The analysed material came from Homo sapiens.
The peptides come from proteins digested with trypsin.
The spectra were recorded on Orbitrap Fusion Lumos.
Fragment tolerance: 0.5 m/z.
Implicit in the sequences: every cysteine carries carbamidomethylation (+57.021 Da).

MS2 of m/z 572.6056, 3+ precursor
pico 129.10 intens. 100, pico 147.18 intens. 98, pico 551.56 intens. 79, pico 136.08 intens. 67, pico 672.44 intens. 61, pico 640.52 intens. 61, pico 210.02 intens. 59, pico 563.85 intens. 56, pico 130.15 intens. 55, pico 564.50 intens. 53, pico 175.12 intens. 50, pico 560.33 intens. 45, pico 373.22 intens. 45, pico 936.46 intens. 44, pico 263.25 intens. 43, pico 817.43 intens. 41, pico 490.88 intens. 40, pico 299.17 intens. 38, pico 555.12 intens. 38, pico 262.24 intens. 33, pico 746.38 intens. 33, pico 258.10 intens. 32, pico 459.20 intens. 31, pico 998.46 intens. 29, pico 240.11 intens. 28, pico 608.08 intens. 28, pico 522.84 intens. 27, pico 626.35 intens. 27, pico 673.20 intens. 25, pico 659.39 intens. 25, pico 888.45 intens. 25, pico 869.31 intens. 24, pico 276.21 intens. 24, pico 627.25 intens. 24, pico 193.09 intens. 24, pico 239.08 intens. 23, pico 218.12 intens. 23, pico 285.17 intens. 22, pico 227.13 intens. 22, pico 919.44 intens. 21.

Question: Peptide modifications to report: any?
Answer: Yes. To be listed: oxidation on M6.

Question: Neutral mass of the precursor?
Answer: Evaluating 3 × (m/z − 1.00728) gives 1714.795 Da.

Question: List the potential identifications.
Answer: RRPDQM(+15.99)EDGLEPEK 99%

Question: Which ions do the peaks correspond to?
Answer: 147.18 = y1 | 276.21 = y2 | 373.22 = y3 | 672.44 = y6 | 459.20 = y8++ | 263.25 = b4++ | 522.84 = b8++ | 551.56 = b9++ | 608.08 = b10++ | 285.17 = a2 | 129.10 = a1 or y1-H2O

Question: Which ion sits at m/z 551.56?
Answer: For m/z 551.56, the assignment is b9++: the first 9 residues (RRPDQMEDG), charge 2+.

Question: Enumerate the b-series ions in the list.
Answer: b4, b8, b9 and b10.

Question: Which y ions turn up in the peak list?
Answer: y1, y2, y3, y6 and y8.

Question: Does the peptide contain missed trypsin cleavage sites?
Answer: Cleavage did not occur after R1; the total is 1.